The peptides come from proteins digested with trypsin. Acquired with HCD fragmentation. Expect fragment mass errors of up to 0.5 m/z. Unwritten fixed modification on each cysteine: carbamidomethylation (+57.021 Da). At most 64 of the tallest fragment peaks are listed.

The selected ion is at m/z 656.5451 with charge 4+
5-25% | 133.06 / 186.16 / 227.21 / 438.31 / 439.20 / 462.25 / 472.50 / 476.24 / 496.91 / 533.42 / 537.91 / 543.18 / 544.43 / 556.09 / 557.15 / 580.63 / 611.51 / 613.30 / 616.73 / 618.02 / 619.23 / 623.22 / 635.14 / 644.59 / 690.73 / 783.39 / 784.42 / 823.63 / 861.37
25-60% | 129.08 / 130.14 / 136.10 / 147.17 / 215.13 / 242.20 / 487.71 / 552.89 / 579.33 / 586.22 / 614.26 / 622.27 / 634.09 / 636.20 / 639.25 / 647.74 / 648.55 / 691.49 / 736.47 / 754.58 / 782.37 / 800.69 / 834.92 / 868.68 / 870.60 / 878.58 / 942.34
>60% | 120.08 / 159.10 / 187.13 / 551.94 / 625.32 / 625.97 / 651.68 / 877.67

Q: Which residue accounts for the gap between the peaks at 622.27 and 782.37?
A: Delta = 160.10; match: cysteine (C) with carbamidomethylation (residue mass 160.03).

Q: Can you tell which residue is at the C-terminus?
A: K (lysine).

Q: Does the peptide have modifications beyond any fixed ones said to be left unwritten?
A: No.

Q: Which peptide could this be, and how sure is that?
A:
* LKPHQVDGVQFMWDCCCESVK	99%

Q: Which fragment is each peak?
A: y1+ = 147.17 | y4+ = 462.25 | y5+ = 622.27 | y6+ = 782.37 | y7+ = 942.34 | b2+ = 242.20 | b4+ = 476.24 | b8++ = 438.31 | b9++ = 487.71 | b10++ = 551.94 | b11++ = 625.32 | y1-H2O+ = 129.08 | imm. F = 120.08 | imm. W = 159.10

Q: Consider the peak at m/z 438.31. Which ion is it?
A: m/z 438.31: b8++, the first 8 residues (LKPHQVDG), charge 2+.